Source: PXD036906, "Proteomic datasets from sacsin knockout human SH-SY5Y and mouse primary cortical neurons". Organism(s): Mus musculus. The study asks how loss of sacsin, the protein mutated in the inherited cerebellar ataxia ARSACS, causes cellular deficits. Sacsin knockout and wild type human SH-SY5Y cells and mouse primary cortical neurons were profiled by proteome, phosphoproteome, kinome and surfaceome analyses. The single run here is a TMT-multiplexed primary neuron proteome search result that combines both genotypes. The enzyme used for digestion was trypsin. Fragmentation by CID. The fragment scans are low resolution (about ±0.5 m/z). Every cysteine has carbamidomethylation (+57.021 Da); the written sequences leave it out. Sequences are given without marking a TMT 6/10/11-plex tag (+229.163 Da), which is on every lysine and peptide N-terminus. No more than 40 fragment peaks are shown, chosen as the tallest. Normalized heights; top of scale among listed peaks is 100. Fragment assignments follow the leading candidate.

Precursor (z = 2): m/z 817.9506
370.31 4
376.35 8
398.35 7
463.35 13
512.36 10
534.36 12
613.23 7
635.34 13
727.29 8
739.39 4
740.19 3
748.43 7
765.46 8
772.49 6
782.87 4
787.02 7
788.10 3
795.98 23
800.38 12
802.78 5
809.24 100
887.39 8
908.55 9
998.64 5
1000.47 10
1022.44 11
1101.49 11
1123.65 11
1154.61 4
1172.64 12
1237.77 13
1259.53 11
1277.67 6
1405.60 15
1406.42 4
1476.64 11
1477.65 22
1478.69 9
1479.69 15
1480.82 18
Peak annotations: 376.35 = y1; 463.35 = y2; 534.36 = y3; 635.34 = y4; 748.43 = y5; 908.55 = y6; 1022.44 = y7; 1123.65 = y8; 1237.77 = y9; 398.35 = b2; 512.36 = b3; 613.23 = b4; 727.29 = b5; 887.39 = b6; 1000.47 = b7; 1101.49 = b8; 1172.64 = b9; 1259.53 = b10; 1154.61 = b9-H2O; 370.31 = a2; 809.24 = p-H2O++
Peptide: PANTNCLTASK, probability 99%
Chemical formula: C63[13C]8H121N17[15N]2O22S; Precursor error: +0.2 ppm; Intensity explained: 62%; Bonds covered: 9 of 10; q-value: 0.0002; Source protein: Malate dehydrogenase, cytoplasmic (Mdh1, P14152); Taxon: Mus musculus; Neutral mass: 1633.887 Da; Specificity: one end was not made by the enzyme; Order not fixed by the main ion series: P1-A2